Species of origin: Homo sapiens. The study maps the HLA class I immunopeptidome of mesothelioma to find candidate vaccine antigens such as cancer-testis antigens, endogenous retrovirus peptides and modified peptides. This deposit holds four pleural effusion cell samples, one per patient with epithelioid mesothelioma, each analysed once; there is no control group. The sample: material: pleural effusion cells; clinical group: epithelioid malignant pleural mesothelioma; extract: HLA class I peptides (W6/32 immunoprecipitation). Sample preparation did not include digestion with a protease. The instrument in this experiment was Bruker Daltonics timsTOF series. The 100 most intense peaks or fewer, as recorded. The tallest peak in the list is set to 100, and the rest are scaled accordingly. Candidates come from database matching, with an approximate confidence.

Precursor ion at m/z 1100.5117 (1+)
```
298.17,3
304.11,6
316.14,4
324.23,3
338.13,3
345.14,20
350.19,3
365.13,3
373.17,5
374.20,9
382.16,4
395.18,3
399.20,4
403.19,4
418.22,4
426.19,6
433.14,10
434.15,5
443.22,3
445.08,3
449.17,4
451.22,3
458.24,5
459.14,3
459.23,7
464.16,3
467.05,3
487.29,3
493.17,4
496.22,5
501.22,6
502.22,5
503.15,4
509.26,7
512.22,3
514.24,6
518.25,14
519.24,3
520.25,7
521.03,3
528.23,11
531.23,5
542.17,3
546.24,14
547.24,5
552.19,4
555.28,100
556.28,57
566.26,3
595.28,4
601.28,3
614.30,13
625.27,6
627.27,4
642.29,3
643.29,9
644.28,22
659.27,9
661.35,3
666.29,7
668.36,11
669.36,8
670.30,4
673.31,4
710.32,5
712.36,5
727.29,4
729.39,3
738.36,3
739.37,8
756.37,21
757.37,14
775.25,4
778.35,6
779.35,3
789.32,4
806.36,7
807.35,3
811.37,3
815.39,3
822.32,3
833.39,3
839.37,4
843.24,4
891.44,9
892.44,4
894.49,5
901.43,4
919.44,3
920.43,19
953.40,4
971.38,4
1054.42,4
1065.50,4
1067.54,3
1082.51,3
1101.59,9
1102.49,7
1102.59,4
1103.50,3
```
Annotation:
304.11,b3
324.23,int(LPL)
345.14,y2
374.20,int(PLY)
433.14,b4
434.15,b4 13C
487.29,int(LPLY)
518.25,a5
528.23,b5-H2O
546.24,b5
547.24,b5 13C
555.28,y4
556.28,y4 13C
625.27,b6-H2O
643.29,b6
668.36,y5
669.36,y5 13C
738.36,b7-H2O
756.37,b7
757.37,b7 13C
891.44,a8
892.44,a8 13C
901.43,b8-H2O
919.44,b8
1082.51,parent-H2O
Proposed peptide: SSEELPLYY (prob. 99%)
Calculated monoisotopic mass: 1099.5074 Da
Error: -2.7 ppm
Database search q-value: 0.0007
Species: Homo sapiens
Residues whose order the peaks leave open: S1-E3